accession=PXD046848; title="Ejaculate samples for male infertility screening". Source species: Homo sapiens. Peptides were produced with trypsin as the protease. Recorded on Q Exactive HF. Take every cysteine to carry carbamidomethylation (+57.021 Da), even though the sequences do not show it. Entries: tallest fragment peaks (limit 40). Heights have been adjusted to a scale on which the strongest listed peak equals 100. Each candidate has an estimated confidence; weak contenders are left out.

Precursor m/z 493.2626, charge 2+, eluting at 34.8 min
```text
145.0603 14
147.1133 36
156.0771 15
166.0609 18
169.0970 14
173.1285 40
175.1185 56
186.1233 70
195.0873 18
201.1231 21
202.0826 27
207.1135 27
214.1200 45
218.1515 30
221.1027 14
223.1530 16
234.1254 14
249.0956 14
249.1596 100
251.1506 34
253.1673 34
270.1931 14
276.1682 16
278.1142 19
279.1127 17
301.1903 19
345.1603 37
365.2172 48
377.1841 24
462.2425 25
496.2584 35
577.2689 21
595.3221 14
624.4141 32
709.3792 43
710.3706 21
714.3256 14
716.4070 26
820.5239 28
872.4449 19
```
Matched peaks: y1 = 147.1133, y2 = 218.1515, y3 = 365.2172, y4 = 496.2584, y5 = 595.3221, y6 = 709.3792, y7 = 872.4449, y2-NH3 = 201.1231, a2 = 249.1596, int(NVM) = 345.1603, int(YNV) = 377.1841
Plausible peptides:
- LYNVMFAK: 0.99
Mods: none
Share of listed intensity explained: 36%
Bond coverage: 7 of 7
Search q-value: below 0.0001
Protein: A-kinase anchor protein 3 (AKAP3, O75969)
Neutral mass: 984.511 Da
Residues the ladder does not order: none